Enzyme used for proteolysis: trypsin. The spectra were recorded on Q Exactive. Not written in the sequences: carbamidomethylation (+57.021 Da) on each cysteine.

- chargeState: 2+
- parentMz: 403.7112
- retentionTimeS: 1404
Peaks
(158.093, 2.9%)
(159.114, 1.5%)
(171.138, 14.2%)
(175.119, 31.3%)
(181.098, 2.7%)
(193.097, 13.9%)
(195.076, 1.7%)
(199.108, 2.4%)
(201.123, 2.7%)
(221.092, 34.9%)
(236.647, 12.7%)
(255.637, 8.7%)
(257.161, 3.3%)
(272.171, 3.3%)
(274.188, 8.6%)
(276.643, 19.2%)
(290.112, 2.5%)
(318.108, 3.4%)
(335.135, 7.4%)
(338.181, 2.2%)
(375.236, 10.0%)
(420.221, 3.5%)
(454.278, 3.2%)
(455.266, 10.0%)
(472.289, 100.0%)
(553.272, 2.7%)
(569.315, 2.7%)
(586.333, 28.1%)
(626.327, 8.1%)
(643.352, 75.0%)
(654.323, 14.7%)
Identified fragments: y_1 +R at 175.119 | y_2 +V at 274.188 | y_3 +T at 375.236 | y_4 +P at 472.289 | y_4++ at 236.647 | y_5 +N at 586.333 | y_6 +G at 643.352 | b_2 +YG at 221.092 | b_3 +N at 335.135 | y_1-NH3 at 158.093 | y_2-NH3 at 257.161 | y_4-H2O at 454.278 | y_4-NH3 at 455.266 | y_6-NH3 at 626.327 | b_3-NH3 at 318.108 | a_2 at 193.097 | PT-H2O internal at 181.098 | PT internal at 199.108 | TV internal at 201.123
Sequences that fit:
1. YGNPTVR | firm
Mass error: -0.5 ppm; Explained intensity: 82%; Cleavages seen: 6 of 6; Residues the ladder does not order: none